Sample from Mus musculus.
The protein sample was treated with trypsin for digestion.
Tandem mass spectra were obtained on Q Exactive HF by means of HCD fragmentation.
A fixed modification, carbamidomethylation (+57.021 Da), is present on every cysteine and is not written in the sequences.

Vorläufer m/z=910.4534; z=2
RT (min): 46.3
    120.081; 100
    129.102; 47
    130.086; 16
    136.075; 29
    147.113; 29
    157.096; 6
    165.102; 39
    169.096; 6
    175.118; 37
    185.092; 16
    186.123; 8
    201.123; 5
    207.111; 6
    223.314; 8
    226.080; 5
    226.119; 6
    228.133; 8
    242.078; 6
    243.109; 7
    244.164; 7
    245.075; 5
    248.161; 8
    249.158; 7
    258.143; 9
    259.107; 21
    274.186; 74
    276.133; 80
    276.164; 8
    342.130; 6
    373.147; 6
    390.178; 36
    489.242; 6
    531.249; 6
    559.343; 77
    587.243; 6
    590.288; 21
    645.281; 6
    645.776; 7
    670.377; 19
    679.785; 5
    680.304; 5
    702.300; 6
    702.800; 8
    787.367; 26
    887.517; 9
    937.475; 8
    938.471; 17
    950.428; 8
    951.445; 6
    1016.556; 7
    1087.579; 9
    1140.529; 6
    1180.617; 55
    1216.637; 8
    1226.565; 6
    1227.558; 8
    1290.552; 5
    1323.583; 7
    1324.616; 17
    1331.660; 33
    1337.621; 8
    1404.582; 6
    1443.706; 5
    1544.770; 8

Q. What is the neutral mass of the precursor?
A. It comes to 1818.892 Da, via (m/z − 1.00728) × 2.

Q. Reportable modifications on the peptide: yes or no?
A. Modifications to report: none.

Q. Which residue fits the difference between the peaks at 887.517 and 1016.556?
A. Delta = 129.039; match: glutamate (E) (residue mass 129.043).

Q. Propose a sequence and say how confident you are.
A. {"FQNVDEAETVQPTLTK": "high, 99%"}

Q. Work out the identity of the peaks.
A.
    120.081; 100 [imm F]
    129.102; 47 [y1-H2O]
    130.086; 16 [y1-NH3]
    136.075; 29 [none]
    147.113; 29 [y1]
    157.096; 6 [none]
    165.102; 39 [none]
    169.096; 6 [none]
    175.118; 37 [none]
    185.092; 16 [none]
    186.123; 8 [none]
    201.123; 5 [int. TV]
    207.111; 6 [none]
    223.314; 8 [none]
    226.080; 5 [none]
    226.119; 6 [int. QP]
    228.133; 8 [int. VQ]
    242.078; 6 [none]
    243.109; 7 [int. QN]
    244.164; 7 [none]
    245.075; 5 [int. DE]
    248.161; 8 [y2]
    249.158; 7 [none]
    258.143; 9 [none]
    259.107; 21 [b2-NH3]
    274.186; 74 [none]
    276.133; 80 [b2]
    276.164; 8 [none]
    342.130; 6 [none]
    373.147; 6 [b3-NH3]
    390.178; 36 [b3]
    489.242; 6 [b4]
    531.249; 6 [none]
    559.343; 77 [y5]
    587.243; 6 [b5-NH3]
    590.288; 21 [none]
    645.281; 6 [none]
    645.776; 7 [none]
    670.377; 19 [y6-NH3]
    679.785; 5 [none]
    680.304; 5 [none]
    702.300; 6 [none]
    702.800; 8 [none]
    787.367; 26 [none]
    887.517; 9 [y8]
    937.475; 8 [none]
    938.471; 17 [none]
    950.428; 8 [none]
    951.445; 6 [none]
    1016.556; 7 [y9]
    1087.579; 9 [y10]
    1140.529; 6 [none]
    1180.617; 55 [none]
    1216.637; 8 [y11]
    1226.565; 6 [none]
    1227.558; 8 [none]
    1290.552; 5 [none]
    1323.583; 7 [none]
    1324.616; 17 [none]
    1331.660; 33 [y12]
    1337.621; 8 [none]
    1404.582; 6 [none]
    1443.706; 5 [none]
    1544.770; 8 [y14]
Likely co-fragmented peptide: SPAYRPDYHSDNPSSDSFLGSGDVR [z=3] - y1 = 175.118; b2 = 185.092; y2 = 274.186; y6 = 590.288; b7 = 787.367; y9 = 937.475; b8 = 950.428; y12 = 1226.565